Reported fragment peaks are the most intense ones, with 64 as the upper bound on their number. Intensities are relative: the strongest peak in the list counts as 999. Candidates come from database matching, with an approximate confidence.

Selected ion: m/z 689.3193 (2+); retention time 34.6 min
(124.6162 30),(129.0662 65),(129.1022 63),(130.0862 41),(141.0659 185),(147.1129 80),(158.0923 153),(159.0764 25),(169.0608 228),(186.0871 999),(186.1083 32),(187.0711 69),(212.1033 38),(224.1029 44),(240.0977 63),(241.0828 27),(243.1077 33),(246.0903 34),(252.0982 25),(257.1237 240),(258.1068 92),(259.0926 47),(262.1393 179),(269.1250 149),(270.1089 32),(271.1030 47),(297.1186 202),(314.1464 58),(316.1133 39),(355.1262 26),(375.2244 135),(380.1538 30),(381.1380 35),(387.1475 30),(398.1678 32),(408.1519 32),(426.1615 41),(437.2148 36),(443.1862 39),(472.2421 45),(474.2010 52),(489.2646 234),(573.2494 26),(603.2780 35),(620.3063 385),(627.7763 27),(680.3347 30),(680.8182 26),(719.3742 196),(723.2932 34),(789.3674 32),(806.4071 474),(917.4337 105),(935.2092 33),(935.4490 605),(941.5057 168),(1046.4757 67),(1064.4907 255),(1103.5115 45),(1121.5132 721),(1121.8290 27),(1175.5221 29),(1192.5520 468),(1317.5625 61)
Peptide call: ANAGEESVMNLDK [firm]
Modified residues: none
Elemental formula: C55H92N16O23S
Theoretical neutral mass: 1376.6242 Da
Error: -0.1 ppm
Fragment ions: 147.1129 = y1 | 262.1393 = y2 | 375.2244 = y3 | 489.2646 = y4 | 620.3063 = y5 | 719.3742 = y6 | 806.4071 = y7 | 935.4490 = y8 | 1064.4907 = y9 | 1121.5132 = y10 | 1192.5520 = y11 | 186.0871 = b2 | 257.1237 = b3 | 314.1464 = b4 | 443.1862 = b5 | 129.1022 = y1-H2O | 130.0862 = y1-NH3 | 472.2421 = y4-NH3 | 603.2780 = y5-NH3 | 917.4337 = y8-H2O | 1046.4757 = y9-H2O | 1103.5115 = y10-H2O | 1175.5221 = y11-NH3 | 169.0608 = b2-NH3 | 240.0977 = b3-NH3 | 297.1186 = b4-NH3 | 426.1615 = b5-NH3 | 158.0923 = a2 | 129.0662 = internal AG | 159.0764 = internal GE-CO | 187.0711 = internal GE | 241.0828 = internal EE-H2O | 243.1077 = internal NAG | 246.0903 = internal MN | 258.1068 = internal AGE | 259.0926 = internal EE | 316.1133 = internal GEE | 387.1475 = internal AGEE | 474.2010 = internal MNLD

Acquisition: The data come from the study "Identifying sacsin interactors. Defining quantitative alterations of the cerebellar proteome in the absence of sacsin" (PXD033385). The study's record names Homo sapiens and Mus musculus. Recorded for this sample: strain: C57BL/6; material: cerebellum; genotype: Sacs knockout; extract: whole tissue lysate (8 M urea); method: Orbitrap Exploris 480. Peptides were produced with trypsin as the protease. Frag. method: HCD.